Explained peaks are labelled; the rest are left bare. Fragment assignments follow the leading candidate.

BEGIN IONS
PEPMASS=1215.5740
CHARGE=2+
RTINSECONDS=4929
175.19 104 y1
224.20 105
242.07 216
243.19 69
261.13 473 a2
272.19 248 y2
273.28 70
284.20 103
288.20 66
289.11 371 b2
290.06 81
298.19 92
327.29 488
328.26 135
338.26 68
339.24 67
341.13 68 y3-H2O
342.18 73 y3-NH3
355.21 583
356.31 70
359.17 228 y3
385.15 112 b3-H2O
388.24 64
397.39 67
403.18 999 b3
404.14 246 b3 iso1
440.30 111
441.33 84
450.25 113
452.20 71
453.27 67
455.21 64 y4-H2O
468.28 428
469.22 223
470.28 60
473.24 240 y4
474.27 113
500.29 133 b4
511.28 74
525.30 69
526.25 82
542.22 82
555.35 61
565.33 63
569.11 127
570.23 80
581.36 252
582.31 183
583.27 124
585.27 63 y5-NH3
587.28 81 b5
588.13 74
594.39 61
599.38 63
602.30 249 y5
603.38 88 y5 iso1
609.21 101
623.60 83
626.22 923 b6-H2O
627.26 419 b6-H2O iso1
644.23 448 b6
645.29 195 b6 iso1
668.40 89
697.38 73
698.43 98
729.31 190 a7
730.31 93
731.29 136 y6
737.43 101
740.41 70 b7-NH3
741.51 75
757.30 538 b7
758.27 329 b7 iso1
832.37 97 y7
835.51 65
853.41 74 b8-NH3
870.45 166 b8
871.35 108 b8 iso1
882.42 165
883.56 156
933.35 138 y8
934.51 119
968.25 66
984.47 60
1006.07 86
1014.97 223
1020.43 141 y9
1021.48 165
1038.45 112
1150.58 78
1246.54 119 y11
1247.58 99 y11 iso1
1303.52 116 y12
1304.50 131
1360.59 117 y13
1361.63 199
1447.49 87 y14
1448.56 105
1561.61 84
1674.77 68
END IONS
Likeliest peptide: (+26)-DFNPSGIILSGGPESTTEENSPR
ID confidence: 0.90
Mods: an acetaldehyde adduct on the N-terminus
Cleavages seen: 20 of 22
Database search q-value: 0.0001
Precursor neutral mass: 2429.133 Da

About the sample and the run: Recorded for this sample: organism: Salmonella enterica serovar Typhimurium; material: cells; medium: M9CA medium with glucose. enzyme=trypsin. Analysis was carried out on Orbitrap Fusion Lumos. Expect fragment mass errors of up to 0.5 m/z.